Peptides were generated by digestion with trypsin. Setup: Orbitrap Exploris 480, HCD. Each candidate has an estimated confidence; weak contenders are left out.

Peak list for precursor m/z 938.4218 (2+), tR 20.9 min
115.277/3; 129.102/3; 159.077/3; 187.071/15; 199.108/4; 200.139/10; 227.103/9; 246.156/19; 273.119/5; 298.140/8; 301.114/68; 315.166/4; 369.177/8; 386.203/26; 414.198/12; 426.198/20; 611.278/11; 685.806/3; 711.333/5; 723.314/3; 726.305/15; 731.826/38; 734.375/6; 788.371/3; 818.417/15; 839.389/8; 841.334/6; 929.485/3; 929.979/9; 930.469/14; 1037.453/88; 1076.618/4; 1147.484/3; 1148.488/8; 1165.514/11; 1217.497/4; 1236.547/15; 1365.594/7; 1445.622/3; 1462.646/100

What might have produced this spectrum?
GENIPEAQPVDDSYDAR
Confidence in the match: 99%

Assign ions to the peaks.
246.16 [y(2)] | 611.28 [y(5)] | 726.31 [y(6)] | 841.33 [y(7)] | 1037.45 [y(9)] | 1165.51 [y(10)] | 1236.55 [y(11)] | 1365.59 [y(12)] | 1462.65 [y(13)] | 731.83 [y(13)(2+)] | 788.37 [y(14)(2+)] | 187.07 [b(2)] | 301.11 [b(3)] | 414.20 [b(4)] | 711.33 [b(7)] | 839.39 [b(8)] | 1148.49 [y(10)-NH3] | 1445.62 [y(13)-NH3] | 723.31 [y(13)-NH3(2+)] | 159.08 [a(2)] | 273.12 [a(3)] | 386.20 [a(4)] | 199.11 [int PE-CO] | 227.10 [int PE] | 298.14 [int PEA] | 426.20 [int PEAQ]

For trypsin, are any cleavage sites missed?
No missed cleavages.

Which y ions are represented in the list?
y2, y5, y6, y7, y9, y10, y11, y12, y13 and y14.

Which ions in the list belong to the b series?
b2, b3, b4, b7 and b8.

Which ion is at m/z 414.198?
The peak at m/z 414.198 comes from b(4), that is, the first 4 residues (GENI), charge 1+.